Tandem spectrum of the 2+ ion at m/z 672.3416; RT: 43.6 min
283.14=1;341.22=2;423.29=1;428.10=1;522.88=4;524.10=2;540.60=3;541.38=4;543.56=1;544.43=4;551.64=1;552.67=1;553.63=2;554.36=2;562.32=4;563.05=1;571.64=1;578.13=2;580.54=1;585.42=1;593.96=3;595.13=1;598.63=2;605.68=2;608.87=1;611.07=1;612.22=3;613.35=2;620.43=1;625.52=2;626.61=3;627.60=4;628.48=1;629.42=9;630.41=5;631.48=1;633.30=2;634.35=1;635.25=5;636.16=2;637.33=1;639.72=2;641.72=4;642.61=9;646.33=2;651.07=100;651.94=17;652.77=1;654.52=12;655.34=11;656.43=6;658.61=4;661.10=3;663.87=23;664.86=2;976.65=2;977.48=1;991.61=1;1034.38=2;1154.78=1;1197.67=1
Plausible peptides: {"GYFGSK(carb)HTLYK": 0.25}
Neutral mass: 1342.669 Da
Peak labels:
  562.32 y9 2+

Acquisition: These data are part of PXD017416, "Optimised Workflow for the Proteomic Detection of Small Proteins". Taxonomy: Bacillus subtilis subsp. subtilis str. 168. The sample: strain: 168 trp+; material: cells; extract: Lys-C digest; method: LTQ Orbitrap Elite, CID. Ions fragmented via CID. Expect fragment mass errors of up to 0.5 m/z.